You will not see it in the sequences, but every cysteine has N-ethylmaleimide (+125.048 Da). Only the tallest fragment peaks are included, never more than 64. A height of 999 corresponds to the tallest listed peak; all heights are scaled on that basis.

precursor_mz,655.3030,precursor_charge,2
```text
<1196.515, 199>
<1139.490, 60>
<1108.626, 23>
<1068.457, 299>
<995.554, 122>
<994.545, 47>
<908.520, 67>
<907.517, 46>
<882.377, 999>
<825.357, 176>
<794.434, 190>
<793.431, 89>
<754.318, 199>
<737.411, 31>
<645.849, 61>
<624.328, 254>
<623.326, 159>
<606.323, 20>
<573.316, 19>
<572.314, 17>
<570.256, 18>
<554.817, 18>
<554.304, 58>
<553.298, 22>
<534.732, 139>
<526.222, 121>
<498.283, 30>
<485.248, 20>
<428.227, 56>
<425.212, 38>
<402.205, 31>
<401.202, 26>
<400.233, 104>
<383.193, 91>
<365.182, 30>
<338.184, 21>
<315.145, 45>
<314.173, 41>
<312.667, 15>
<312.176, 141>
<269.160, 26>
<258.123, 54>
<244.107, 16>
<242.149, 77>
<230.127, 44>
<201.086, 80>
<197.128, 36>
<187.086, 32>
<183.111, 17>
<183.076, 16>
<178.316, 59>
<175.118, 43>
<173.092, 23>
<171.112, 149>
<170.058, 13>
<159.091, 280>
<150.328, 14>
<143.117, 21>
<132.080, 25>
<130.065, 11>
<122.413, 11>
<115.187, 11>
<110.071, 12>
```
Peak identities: y(1) +R = 175.118 | y(2) +Y = 338.184 | y(3) +S = 425.212 | y(5) +CT = 754.318 | y(6) +A = 825.357 | y(7) +G = 882.377 | y(8) +W = 1068.457 | y(8)^2 = 534.732 | y(9) +A = 1139.490 | y(9)^2 = 570.256 | y(10) +G = 1196.515 | b(2) +LG = 171.112 | b(3) +A = 242.149 | b(4) +W = 428.227 | b(5) +G = 485.248 | y(8)-NH3^2 = 526.222 | a(2) = 143.117 | a(4) = 400.233 | AW-CO internal = 230.127 | WG internal = 244.107 | AW internal = 258.123 | GAW internal = 315.145 | Imm-W = 159.091
Top hit: LGAWGACTSYR
Certainty: 99%
Molecular formula: C58H84N16O17S; Precursor error: -0.5 ppm; Bond coverage: 9 of 10; Observed mass: 1308.591 Da; Stretches of unproven order: C7-T8
Probably mixed in: EALSIGIPVDHR (2+, m/z 653.86): b(2) = 201.086 | y(2) = 312.176 | b(3) = 314.173 | b(4) = 401.202 | y(5) = 623.326 | y(7) = 793.431

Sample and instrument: Species listed for the study: Yarrowia lipolytica and Rhodotorula toruloides. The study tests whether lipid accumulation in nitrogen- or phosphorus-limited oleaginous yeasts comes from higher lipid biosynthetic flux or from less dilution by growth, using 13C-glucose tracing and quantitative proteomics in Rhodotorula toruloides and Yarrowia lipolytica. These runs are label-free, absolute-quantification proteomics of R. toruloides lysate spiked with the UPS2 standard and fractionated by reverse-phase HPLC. Conditions of this sample: strain: IFO0880; material: cells; method: label-free data-dependent acquisition, Orbitrap Fusion Lumos. Protease for the digest: trypsin. Dissociation method: HCD.